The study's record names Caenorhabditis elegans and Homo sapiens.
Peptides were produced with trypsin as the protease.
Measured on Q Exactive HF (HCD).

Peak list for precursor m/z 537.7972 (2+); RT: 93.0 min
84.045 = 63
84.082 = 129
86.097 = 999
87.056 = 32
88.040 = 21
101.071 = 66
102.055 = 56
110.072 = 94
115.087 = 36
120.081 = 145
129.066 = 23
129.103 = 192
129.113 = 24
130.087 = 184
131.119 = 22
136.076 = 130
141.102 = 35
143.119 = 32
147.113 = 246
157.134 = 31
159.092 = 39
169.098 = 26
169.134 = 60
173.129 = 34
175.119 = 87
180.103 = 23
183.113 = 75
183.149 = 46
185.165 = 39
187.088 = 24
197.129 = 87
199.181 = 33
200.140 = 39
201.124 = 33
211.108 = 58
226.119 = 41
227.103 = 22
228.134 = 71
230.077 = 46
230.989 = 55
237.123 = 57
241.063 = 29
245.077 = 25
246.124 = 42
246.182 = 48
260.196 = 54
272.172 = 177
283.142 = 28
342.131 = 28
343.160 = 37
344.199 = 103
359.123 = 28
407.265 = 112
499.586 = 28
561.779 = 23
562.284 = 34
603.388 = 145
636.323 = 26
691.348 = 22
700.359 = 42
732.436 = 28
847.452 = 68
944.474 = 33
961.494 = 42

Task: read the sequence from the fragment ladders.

The precursor ion at m/z 537.7972 carries charge 2+, so its neutral mass is 1073.580 Da.

With water plus a proton (19.018) as the starting point, the y ladder from the C-terminus reads:
y1 147.113: +128.095 = K
y2 260.196: +113.083 = L/I
y3 407.265: +147.069 = F
y5 603.388: +196.123 = possibly P + V
y6 732.436: +129.048 = E
y7 847.452: +115.016 = D
y8 961.494: +114.042 = N
What remains between the final y ion and the whole peptide (MH+)? 113.09 = L/I

Stepping through the b ions from the N-terminus, beginning from a proton (1.007):
b2 228.134: +227.127 = possibly A + R, or L/I + N, or Q + V
b3 343.160: +115.026 = D

Partial sequence: LNDE<196.123>FLK. L stands for leucine or isoleucine, which have the same mass.

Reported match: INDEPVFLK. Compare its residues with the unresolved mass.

PV weighs 196.121, for the gap of 196.123.
Total: 1073.576 Da calculated, 1073.580 Da from the precursor.

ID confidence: very high, 99%
Fragment assignments:
- y1, 147.113
- y2, 260.196
- y3, 407.265
- y5, 603.388
- y6, 732.436
- y7, 847.452
- y8, 961.494
- b2, 228.134
- b3, 343.160
- y1-H2O, 129.103
- y1-NH3, 130.087
- y8-NH3, 944.474
- b2-NH3, 211.108
- a2, 200.140
- int PV-CO, 169.134
- int PV, 197.129
- int EP, 227.103
- int ND, 230.077
- int DE, 245.077
- int DEP, 342.131
- int PVF, 344.199
- imm. E-H2O, 84.045
- imm. K-NH3, 84.082
- imm. L/I, 86.097
- imm. N, 87.056
- imm. D, 88.040
- imm. E, 102.055
- imm. F, 120.081